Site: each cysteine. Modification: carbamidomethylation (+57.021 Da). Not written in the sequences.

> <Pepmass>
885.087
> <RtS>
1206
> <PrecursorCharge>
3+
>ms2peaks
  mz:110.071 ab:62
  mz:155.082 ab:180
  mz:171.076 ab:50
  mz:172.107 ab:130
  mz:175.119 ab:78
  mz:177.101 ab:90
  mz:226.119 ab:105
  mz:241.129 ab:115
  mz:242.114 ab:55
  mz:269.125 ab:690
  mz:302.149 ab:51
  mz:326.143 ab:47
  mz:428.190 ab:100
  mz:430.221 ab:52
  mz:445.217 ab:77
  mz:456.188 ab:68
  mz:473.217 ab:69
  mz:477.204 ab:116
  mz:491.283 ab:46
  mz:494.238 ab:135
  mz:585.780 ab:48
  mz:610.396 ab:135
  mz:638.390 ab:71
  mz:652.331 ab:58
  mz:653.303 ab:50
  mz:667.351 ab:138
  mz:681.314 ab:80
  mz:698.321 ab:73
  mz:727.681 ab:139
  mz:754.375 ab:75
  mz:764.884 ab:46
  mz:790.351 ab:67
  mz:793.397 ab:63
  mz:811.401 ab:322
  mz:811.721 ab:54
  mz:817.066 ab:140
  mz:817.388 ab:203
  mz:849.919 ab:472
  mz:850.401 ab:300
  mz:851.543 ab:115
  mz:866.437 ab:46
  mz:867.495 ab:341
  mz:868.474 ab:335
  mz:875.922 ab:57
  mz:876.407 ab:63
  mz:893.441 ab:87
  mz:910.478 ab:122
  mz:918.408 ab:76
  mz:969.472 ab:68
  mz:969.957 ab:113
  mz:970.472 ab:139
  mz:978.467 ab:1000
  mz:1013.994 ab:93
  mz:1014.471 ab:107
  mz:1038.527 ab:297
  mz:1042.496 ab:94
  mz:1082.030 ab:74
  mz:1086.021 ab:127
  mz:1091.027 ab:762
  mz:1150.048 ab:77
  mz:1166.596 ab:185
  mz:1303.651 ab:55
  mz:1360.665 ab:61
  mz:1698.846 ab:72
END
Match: GFPGNPGAP(+15.99)GSP(+15.99)GPAGHQGAVGSP(+15.99)GPAGPR
ID confidence: leaning
Measured neutral mass: 2652.239 Da
Peak assignments: 110.071 [immonium H]; 155.082 [int PG]; 171.076 [int P(+15.99)G]; 175.119 [y1]; 177.101 [a2]; 226.119 [int PGA]; 242.114 [int GAP(+15.99)]; 269.125 [int PGN]; 302.149 [b3]; 445.217 [a5]; 456.188 [b5-NH3]; 473.217 [b5]; 494.238 [int PGNPGA]; 652.331 [y14++]; 667.351 [y7]; 698.321 [b8]; 754.375 [y8]; 764.884 [y17++]; 793.397 [y18++]; 811.401 [y9]; 849.919 [y19++]; 893.441 [y20++]; 910.478 [y10]; 969.472 [y22-H2O++]; 969.957 [y22-NH3++]; 978.467 [y22++]; 1013.994 [y23++]; 1038.527 [y12]; 1042.496 [y24++]; 1082.030 [y25-H2O++]; 1091.027 [y25++]; 1166.596 [y13]; 1303.651 [y14]; 1360.665 [y15]; 1698.846 [y19]

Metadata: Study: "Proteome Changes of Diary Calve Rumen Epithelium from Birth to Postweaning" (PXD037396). Species of origin: Bos taurus. Protease: trypsin. Mass spectrometer: Q Exactive HF. Fragmentation method: HCD.